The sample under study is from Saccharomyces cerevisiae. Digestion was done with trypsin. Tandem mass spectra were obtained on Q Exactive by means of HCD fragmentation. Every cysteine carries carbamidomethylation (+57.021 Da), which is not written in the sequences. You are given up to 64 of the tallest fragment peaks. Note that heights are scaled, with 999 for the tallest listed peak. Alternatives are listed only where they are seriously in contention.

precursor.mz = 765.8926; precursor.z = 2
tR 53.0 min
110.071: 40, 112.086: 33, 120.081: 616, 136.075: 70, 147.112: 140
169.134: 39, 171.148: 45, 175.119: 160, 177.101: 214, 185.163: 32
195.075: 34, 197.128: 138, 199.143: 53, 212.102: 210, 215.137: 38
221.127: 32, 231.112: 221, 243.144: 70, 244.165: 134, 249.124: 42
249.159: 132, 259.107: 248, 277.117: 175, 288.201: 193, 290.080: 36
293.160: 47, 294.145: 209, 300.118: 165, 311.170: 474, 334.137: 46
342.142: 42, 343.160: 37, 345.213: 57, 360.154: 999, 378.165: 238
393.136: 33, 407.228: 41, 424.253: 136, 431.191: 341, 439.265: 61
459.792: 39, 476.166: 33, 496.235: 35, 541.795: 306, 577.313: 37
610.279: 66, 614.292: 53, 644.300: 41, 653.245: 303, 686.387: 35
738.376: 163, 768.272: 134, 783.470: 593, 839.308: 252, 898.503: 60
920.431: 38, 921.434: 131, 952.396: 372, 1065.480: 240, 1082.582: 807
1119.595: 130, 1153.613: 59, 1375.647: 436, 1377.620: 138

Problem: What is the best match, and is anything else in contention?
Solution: [Acetyl]-SFTAPSDPVNKPTK
Certainty: almost certain
Runners-up: -

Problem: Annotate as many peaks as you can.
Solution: immonium F (120.081) | y1 (147.112) | PV-CO internal (169.134) | PV internal (197.128) | NK internal (243.144) | a2 (249.124) | b2-H2O (259.107) | b2 (277.117) | PSD internal (300.118) | PVN internal (311.170) | y3 (345.213) | b3-H2O (360.154) | b3 (378.165) | b4-H2O (431.191) | PVNK internal (439.265) | PSDPV internal (496.235) | y10++ (541.795) | y11++ (577.313) | PSDPVN internal (610.279) | y7 (783.470) | y8 (898.503) | y10 (1082.582) | y11 (1153.613)

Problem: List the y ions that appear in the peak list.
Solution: y1, y3, y7, y8, y10 and y11.